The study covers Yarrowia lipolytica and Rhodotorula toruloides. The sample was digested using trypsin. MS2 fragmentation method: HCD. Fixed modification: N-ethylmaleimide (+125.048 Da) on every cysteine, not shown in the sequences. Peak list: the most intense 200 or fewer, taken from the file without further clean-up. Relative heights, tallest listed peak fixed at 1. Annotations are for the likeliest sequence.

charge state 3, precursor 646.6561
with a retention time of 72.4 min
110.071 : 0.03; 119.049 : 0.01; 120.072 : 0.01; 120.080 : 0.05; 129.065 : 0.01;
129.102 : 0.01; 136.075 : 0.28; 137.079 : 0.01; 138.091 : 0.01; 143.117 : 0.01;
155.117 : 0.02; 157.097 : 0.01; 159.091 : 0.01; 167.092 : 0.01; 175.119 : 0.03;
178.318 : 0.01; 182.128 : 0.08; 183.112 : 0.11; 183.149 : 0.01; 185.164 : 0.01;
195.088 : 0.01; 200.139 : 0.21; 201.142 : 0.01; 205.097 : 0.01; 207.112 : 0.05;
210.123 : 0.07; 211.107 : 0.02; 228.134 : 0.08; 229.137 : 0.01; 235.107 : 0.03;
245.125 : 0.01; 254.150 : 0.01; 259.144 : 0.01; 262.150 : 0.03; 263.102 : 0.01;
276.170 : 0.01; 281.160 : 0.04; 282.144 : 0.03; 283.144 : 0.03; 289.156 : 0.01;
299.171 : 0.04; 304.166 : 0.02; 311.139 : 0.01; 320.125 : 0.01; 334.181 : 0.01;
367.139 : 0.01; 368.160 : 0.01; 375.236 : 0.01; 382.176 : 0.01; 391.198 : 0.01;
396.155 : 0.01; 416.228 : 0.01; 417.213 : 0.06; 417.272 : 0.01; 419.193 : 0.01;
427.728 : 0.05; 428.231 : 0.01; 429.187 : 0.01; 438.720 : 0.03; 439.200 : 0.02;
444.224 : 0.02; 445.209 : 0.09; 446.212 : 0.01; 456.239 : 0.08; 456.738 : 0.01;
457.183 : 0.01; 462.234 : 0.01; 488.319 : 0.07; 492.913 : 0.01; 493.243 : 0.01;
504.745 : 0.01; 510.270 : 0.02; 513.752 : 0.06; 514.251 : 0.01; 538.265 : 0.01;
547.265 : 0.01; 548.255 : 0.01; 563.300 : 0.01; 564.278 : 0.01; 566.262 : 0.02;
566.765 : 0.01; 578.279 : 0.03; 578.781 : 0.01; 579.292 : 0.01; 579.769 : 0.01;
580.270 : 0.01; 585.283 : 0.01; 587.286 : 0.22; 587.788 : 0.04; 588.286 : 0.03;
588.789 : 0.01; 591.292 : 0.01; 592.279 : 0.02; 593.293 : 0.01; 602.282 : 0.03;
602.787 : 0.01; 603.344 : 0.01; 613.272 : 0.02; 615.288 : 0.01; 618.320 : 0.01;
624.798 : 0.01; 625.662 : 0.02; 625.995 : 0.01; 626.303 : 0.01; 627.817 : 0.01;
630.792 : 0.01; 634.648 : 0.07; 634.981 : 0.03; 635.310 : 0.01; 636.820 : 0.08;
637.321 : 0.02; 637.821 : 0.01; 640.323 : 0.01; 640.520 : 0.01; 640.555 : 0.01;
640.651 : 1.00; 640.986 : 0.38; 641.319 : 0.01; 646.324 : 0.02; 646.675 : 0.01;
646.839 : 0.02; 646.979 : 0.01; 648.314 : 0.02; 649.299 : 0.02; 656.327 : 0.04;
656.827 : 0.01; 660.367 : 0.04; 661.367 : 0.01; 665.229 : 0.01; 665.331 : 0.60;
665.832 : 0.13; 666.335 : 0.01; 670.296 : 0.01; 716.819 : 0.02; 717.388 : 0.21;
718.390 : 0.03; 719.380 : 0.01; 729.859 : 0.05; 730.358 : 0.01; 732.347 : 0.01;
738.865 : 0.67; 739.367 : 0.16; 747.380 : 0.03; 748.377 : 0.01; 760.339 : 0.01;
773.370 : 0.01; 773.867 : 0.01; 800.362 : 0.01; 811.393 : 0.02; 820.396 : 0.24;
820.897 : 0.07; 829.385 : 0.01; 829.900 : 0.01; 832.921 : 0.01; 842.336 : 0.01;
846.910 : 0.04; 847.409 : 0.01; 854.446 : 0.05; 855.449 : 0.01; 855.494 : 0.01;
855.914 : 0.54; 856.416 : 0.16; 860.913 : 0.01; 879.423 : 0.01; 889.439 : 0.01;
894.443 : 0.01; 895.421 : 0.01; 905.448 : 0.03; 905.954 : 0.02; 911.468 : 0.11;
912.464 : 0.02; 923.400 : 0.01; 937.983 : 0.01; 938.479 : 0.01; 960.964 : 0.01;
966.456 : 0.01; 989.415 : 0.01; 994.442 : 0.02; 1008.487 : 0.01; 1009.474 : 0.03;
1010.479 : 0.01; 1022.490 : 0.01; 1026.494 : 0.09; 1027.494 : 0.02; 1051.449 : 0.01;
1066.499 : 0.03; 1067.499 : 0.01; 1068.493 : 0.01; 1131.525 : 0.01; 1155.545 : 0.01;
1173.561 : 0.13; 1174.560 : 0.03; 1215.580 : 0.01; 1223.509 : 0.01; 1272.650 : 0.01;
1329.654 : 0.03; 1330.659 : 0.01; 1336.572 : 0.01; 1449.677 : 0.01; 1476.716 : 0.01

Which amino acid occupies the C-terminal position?
Arginine, i.e. R.

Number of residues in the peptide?
Length: 18 residues.

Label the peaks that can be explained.
y1 175.12, y2 262.15, y3 375.24, y4 488.32, y5 603.34, y6 660.37, y7 717.39, y8 854.45, y8++ 427.73, y9 911.47, y9++ 456.24, y10 1026.49, y10++ 513.75, y11 1173.56, y11++ 587.29, y12++ 636.82, y13 1329.65, y13++ 665.33, y14 1476.72, y14++ 738.87, y15++ 820.40, y15+++ 547.27, y16++ 855.91, y17++ 905.45, b2 228.13, b3 299.17, b4 462.23, y2-NH3 245.13, y10-H2O 1008.49, y10-H2O++ 504.75, y11-H2O 1155.55, y11-H2O++ 578.28, y12-H2O++ 627.82, y13-H2O++ 656.33, y14-H2O++ 729.86, y15-H2O++ 811.39, y16-H2O++ 846.91, b2-H2O 210.12, b2-NH3 211.11, b3-H2O 281.16, b3-NH3 282.14, b4-H2O 444.22, b4-NH3 445.21, b5-H2O 591.29, b5-NH3 592.28, b6-H2O 648.31, b6-NH3 649.30, b7-H2O 747.38, b8-H2O 894.44, b9-H2O 1009.47, b10-H2O 1066.50, b11-H2O++ 602.28, b12-H2O++ 630.79, b14-H2O++ 716.82, b16-H2O++ 829.90, a2 200.14, precursor-H2O+++ 640.65, internal-GV-CO 129.10, internal-GV 157.10, internal-GH-CO 167.09, internal-GH 195.09, internal-FG 205.10, internal-AY-CO 207.11, internal-AY 235.11, internal-FD 263.10, internal-YF-CO 283.14, internal-FGV 304.17, internal-YF 311.14, internal-FDG 320.13, internal-DGHG 367.14, internal-YFG 368.16, internal-AYF 382.18, internal-GVFD 419.19, internal-AYFG 439.20, internal-FDGH 457.18, immonium H 110.07, immonium F 120.08, immonium Y 136.08, immonium Y isotope 137.08, a2 isotope 201.14, b2 isotope 229.14, y8++ isotope 428.23, b4-NH3 isotope 446.21, y9++ isotope 456.74, y10++ isotope 514.25, y11-H2O++ isotope 578.78, y11++ isotope 587.79, y11++ 2nd isotope 588.29, y11++ 3rd isotope 588.79, b11-H2O++ isotope 602.79, y12++ isotope 637.32, y12++ 2nd isotope 637.82, precursor-H2O+++ isotope 640.99, precursor-H2O+++ 2nd isotope 641.32, y13-H2O++ isotope 656.83, y6 isotope 661.37, y13++ isotope 665.83, y13++ 2nd isotope 666.34, y7 isotope 718.39, y14-H2O++ isotope 730.36, y14++ isotope 739.37, b7-H2O isotope 748.38, y15++ isotope 820.90, y16-H2O++ isotope 847.41, y8 isotope 855.45, y16++ isotope 856.42, y17++ isotope 905.95, y9 isotope 912.46, b9-H2O isotope 1010.48, y10 isotope 1027.49, b10-H2O isotope 1067.50, b10-H2O 2nd isotope 1068.49, y11 isotope 1174.56, y13 isotope 1330.66

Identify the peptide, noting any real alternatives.
- QVAYFGVFDGHGGDLISR: secure